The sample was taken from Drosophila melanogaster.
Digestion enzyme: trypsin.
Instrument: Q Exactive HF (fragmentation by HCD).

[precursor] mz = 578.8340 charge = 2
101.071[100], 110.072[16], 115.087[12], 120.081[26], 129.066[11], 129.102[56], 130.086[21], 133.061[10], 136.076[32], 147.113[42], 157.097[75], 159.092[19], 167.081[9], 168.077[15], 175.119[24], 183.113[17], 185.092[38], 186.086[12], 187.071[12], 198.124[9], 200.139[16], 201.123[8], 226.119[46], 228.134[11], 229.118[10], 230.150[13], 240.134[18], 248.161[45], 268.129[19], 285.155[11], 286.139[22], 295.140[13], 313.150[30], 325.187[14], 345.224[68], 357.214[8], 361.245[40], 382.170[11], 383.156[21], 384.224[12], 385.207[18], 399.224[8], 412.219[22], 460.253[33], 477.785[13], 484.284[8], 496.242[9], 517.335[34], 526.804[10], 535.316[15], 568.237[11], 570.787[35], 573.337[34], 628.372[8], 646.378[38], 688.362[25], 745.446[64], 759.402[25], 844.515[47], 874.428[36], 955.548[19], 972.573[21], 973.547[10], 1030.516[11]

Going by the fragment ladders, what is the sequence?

Charge 2+ and m/z 578.8340 put the neutral mass of the precursor at 1155.653 Da.

y ions: C-terminus first, starting mass water plus a proton (19.018):
y1 147.113: +128.095 = K
y2 248.161: +101.048 = T
y3 361.245: +113.084 = L/I
y(n) 517.335: +156.090 = possibly R, or G + V
y(n) 646.378: +129.043 = E
y(n) 745.446: +99.068 = V
y(n) 844.515: +99.069 = V
y(n) 972.573: +128.058 = Q
From the last y ion to the intact peptide (MH+): 184.09 = possibly P + S

b series, reading in from the N-terminus, initial value a proton (1.007):
b2 185.092: +184.085 = possibly P + S
b3 313.150: +128.058 = Q
b4 412.219: +99.069 = V

Putting the steps together: <gap 184.085>QVVE<gap 156.090>LTK. This is not a full sequence. L is written for L/I.

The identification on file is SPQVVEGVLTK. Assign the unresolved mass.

SP accounts for the 184.085 gap (calc. 184.085).
GV accounts for the 156.090 gap (calc. 156.090).
Total: 1155.650 Da calculated, 1155.653 Da from the precursor.

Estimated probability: 0.99
Explained peaks:
- immonium Q, 101.07
- a2, 157.10
- y7, 745.45
- y1-H2O, 129.10
- y8, 844.52
- PQ internal, 226.12
- y2, 248.16
- y1, 147.11
- y3, 361.25
- b2, 185.09
- y6, 646.38
- y5, 517.34
- b3, 313.15
- b4, 412.22
- VEG internal, 286.14
- y1-NH3, 130.09
- y9, 972.57
- y9-NH3, 955.55
- VEG-H2O internal, 268.13
- VVEG internal, 385.21
- QV-CO internal, 200.14
- y10++, 535.32
- PQV internal, 325.19
- b3-H2O, 295.14
- y2-H2O, 230.15
- y9-H2O++, 477.79
- a4, 384.22
- EG internal, 187.07
- a3, 285.16
- QV internal, 228.13
- y10-NH3++, 526.80
- VE internal, 229.12
- PQ-CO internal, 198.12
- b2-H2O, 167.08
- y6-H2O, 628.37
- VE-CO internal, 201.12
- EGVL internal, 399.22